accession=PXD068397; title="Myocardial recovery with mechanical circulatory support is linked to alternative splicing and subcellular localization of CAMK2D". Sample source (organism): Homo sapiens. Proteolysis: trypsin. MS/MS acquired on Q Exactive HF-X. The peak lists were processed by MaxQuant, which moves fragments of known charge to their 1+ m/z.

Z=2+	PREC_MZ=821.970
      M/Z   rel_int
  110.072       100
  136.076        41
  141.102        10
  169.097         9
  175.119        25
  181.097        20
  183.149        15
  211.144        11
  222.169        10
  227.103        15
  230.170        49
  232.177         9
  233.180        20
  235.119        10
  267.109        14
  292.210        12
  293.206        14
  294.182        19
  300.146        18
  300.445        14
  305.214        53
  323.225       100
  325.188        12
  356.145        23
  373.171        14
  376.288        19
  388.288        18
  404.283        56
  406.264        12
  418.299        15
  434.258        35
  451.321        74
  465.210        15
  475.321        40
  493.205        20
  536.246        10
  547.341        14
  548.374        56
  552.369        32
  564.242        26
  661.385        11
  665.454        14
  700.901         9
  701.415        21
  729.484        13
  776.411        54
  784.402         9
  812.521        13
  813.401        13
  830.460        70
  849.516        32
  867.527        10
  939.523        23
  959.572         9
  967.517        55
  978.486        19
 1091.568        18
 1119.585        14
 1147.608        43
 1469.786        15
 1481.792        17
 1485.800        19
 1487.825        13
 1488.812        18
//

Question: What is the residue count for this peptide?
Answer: Its length is 8 residues.

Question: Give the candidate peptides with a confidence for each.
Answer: [+304.2071]-ELNDW[+15.9949]LTK[+304.2071]
Match confidence: 90%
Competing matches: -

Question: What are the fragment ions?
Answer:
305.214 → tag ion
406.264 → a1
434.258 → b1
451.321 → y1
547.341 → b2
552.369 → y2
661.385 → b3
665.454 → y3
776.411 → b4
849.516 → y4-H2O
867.527 → y4
978.486 → b5
1091.568 → b6